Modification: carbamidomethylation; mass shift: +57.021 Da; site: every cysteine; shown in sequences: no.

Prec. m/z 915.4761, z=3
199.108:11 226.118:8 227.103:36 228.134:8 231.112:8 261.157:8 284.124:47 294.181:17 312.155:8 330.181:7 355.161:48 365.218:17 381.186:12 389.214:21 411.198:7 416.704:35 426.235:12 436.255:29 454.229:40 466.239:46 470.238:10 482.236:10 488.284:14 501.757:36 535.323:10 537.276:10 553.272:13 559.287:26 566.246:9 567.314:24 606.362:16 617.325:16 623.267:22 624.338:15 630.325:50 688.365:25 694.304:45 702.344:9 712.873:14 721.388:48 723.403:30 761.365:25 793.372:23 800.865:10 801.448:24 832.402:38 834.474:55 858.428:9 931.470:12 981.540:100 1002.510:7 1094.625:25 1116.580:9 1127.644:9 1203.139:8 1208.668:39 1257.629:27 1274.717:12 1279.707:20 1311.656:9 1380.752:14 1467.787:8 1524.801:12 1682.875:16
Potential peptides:
1. (pyro)-QEVPEGAVLGVGTGSTANLFIDAVAAFK (prob. 0.99)
PTMs: cyclisation to pyroglutamate on the N-terminus
Chemical formula: C124H194N30O40
Calculated mass: 2743.4069 Da
Precursor mass error: -0.1 ppm
Share of listed intensity explained: 52%
Backbone bonds with an ion: 20 of 27
Protein: Ribose-5-phosphate isomerase A (rpiA, Q0K980)
Neutral mass: 2743.406 Da
Stretches of unproven order: Q1-V3, P4-E5, L9-V11, G12-T13, F27-K28
Fragment assignments:
y2 +FK 294.181
y3 +A 365.218
y4 +A 436.255
y5 +V 535.323
y6 +A 606.362
y7 +D 721.388
y8 +I 834.474
y9 +F 981.540
y10 +L 1094.625
y11 +N 1208.668
y12 +A 1279.707
y13 +T 1380.752
y14 +S 1467.787
y15 +G 1524.801
y17 +GT 1682.875
y25^2 1203.139
b5 566.246
b6 +G 623.267
b7 +A 694.304
b8 +V 793.372
a3 312.155
int GAV 228.134
int PEG 284.124
int PEGA 355.161
int PEGAV 454.229
int NLFI 488.284
int PEGAVL 567.314

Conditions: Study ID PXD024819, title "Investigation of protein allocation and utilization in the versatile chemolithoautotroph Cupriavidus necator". Sampled organism(s): Cupriavidus necator H16. The sample: strain: H16 (DSM 428); genome: GCA_000009285.2; material: whole cells; setting: chemostat steady state; medium: minimal medium, ammonium limitation (fructose carbon source); dilution rate: 0.20 per hour. For digestion, trypsin was used. Spectra were recorded on Q Exactive HF using HCD fragmentation.